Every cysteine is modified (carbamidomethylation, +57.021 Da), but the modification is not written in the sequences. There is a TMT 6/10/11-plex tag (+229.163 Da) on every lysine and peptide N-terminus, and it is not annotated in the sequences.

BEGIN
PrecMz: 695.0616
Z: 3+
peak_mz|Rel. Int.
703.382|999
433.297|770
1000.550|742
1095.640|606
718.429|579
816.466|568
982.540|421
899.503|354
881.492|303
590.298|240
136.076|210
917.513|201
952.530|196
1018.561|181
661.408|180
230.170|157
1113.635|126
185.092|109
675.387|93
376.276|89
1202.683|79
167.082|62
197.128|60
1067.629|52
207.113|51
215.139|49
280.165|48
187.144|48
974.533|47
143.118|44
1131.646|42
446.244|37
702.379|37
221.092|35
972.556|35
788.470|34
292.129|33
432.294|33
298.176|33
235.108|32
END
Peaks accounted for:
  376.276 y1
  433.297 y2
  661.408 y4
  718.429 y5
  881.492 y6
  952.530 y7
  446.244 b2
  590.298 b4
  703.382 b5
  816.466 b6
  917.513 b7
  1018.561 b8
  1131.646 b9
  1202.683 b10
  899.503 b7-H2O
  1000.550 b8-H2O
  1113.635 b9-H2O
  675.387 a5
  788.470 a6
  187.144 internal LT-CO
  197.128 internal LT-H2O
  207.113 internal AY-CO
  215.139 internal LT
  221.092 internal YG
  235.108 internal AY
  292.129 internal AYG
  136.076 immonium Y
  230.170 cleaved tag
Best match: SESGLLTTIAYGIDGK
Probability correct: 95%
Modifications: only the fixed ones
Calculated monoisotopic mass: 2082.1614 Da
Precursor mass error: +0.7 ppm
Bonds covered: 12 of 15
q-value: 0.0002
Observed mass: 2082.163 Da
Order not fixed by the main ion series: S1-E2, S3-G4, I13-D14

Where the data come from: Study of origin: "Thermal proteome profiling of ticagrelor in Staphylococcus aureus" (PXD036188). The sample was taken from Staphylococcus aureus. Recorded for this sample: tmt mix: ticagrelor doses and temperatures (2D thermal proteome profiling). The enzyme used for digestion was trypsin. Tandem mass spectra were obtained on Q Exactive.